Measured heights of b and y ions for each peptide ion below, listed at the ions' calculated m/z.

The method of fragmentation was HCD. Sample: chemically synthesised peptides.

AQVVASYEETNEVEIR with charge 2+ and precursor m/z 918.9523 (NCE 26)
200.103 [723] "b2"
288.203 [88] "y2"
299.171 [999] "b3"
398.240 [311] "b4"
417.246 [122] "y3"
469.277 [142] "b5"
989.490 [315] "y8"
1118.532 [402] "y9"
1281.596 [445] "y10"
1368.628 [649] "y11"
1439.665 [694] "y12"

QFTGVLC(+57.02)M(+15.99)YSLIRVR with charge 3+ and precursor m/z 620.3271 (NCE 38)
175.119 [999] "y1"
274.187 [202] "y2"
276.134 [181] "b2"
328.732 [65] "y5++"
372.248 [129] "y6++"
377.182 [73] "b3"
430.288 [82] "y3"
453.780 [257] "y7++"
527.297 [122] "y8++"
543.373 [105] "y4"
607.313 [421] "y9++"
656.457 [98] "y5"
663.855 [532] "y10++"
713.389 [136] "y11++"
741.900 [257] "y12++"
743.489 [265] "y6"
792.423 [267] "y13++"
865.958 [69] "y14++"
906.552 [135] "y7"

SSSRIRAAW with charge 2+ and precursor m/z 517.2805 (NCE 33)
175.071 [330] "b2"
205.097 [999] "y1"
276.134 [334] "y2"
344.198 [542] "b6++"
347.171 [47] "y3"
379.717 [177] "b7++"
386.732 [69] "y6++"
415.236 [844] "b8++"
418.204 [185] "b4"
430.248 [141] "y7++"
473.764 [78] "y8++"
503.272 [293] "y4"
531.289 [56] "b5"
616.357 [506] "y5"
829.464 [45] "b8"

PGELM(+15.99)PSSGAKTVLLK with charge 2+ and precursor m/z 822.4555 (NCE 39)
147.113 [223] "y1"
155.081 [387] "b2"
260.197 [167] "y2"
284.124 [999] "b3"
373.281 [98] "y3"
397.208 [410] "b4"
472.349 [59] "y4"
544.244 [169] "b5"
550.837 [26] "y11++"
573.397 [66] "y5"
586.784 [21] "b12++"
636.319 [19] "b13++"
701.492 [25] "y6"
829.551 [40] "y8"
916.583 [45] "y9"
943.419 [59] "b10"
1003.615 [34] "y10"
1071.514 [20] "b11"
1100.667 [204] "y11"

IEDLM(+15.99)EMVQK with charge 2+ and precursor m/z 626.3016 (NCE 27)
147.113 [175] "y1"
243.134 [677] "b2"
275.171 [112] "y2"
358.161 [407] "b3"
374.240 [109] "y3"
391.183 [26] "y6++"
447.725 [32] "y7++"
471.245 [54] "b4"
505.280 [44] "y4"
569.760 [36] "y9++"
618.280 [35] "b5"
634.323 [105] "y5"
781.358 [386] "y6"
878.363 [31] "b7"
894.442 [175] "y7"
977.432 [28] "b8"
1009.469 [999] "y8"
1105.490 [31] "b9"
1138.512 [328] "y9"

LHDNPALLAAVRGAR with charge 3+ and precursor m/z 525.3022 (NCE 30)
175.119 [37] "y1"
251.150 [278] "b2"
303.178 [10] "y3"
324.659 [3] "b6++"
350.714 [5] "y7++"
366.177 [59] "b3"
381.201 [4] "b7++"
407.256 [11] "y8++"
463.798 [10] "y9++"
480.220 [32] "b4"
499.317 [18] "y10++"
547.843 [287] "y11++"
604.865 [346] "y12++"
648.310 [5] "b6"
662.378 [999] "y13++"
700.421 [6] "y7"
730.908 [43] "y14++"
761.394 [10] "b7"

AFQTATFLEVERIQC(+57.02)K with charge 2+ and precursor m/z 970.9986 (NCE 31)
147.113 [320] "y1"
219.113 [246] "b2"
307.143 [412] "y2"
347.171 [346] "b3"
435.202 [137] "y3"
448.219 [191] "b4"
519.256 [132] "b5"
548.286 [128] "y4"
704.387 [331] "y5"
767.372 [130] "b7"
797.917 [180] "y13++"
833.430 [279] "y6"
861.946 [278] "y14++"
932.498 [411] "y7"
935.480 [161] "y15++"
1061.541 [811] "y8"
1174.625 [835] "y9"
1321.693 [821] "y10"
1393.711 [107] "b12"
1422.741 [999] "y11"
1493.778 [505] "y12"
1594.826 [611] "y13"
1634.854 [198] "b14"

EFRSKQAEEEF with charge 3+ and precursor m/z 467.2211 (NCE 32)
166.086 [999] "y1"
277.118 [188] "b2"
388.706 [27] "b6++"
424.225 [41] "b7++"
433.219 [59] "b3"
488.746 [81] "b8++"
520.251 [73] "b4"
553.267 [85] "b9++"
617.789 [104] "b10++"
648.346 [108] "b5"
776.405 [112] "b6"
847.442 [57] "b7"
976.485 [68] "b8"
1105.527 [30] "b9"